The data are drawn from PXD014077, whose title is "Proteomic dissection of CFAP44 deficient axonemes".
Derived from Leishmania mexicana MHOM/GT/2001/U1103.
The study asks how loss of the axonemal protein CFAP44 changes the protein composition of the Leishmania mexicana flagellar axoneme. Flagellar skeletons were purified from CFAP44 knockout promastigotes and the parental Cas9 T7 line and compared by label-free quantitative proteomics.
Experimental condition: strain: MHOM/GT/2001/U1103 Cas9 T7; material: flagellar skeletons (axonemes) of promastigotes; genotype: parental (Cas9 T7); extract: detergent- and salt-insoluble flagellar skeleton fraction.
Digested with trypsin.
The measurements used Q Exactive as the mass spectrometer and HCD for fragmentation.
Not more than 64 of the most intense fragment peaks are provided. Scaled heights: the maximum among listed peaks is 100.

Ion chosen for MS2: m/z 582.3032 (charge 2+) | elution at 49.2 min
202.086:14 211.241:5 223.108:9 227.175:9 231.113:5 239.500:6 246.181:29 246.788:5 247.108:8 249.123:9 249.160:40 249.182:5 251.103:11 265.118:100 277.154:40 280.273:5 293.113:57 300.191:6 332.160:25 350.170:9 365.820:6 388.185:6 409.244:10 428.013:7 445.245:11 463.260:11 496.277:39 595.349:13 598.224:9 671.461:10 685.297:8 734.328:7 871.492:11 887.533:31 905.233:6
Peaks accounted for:
y2 246.18
y3 409.24
y4 496.28
y5 595.35
y7 871.49
b2 293.11
a2 265.12
int(SY-28) 223.11
int(YL-28) 249.16
int(SY) 251.10
int(YL) 277.15
int(LVS) 300.19
int(VSY-18) 332.16
int(VSY) 350.17
Best match: YEYLVSYVK
Match confidence: 0.99
Modified residues: none; Formula: C57H82N10O16; Calculated monoisotopic mass: 1162.5910 Da; Error: +0.7 ppm; Explained intensity: 68%; Source protein: Paraflagellar rod component (LMXM_09_1320, E9AMY4); Order not fixed by the main ion series: Y1-E2, Y3-L4, V8-K9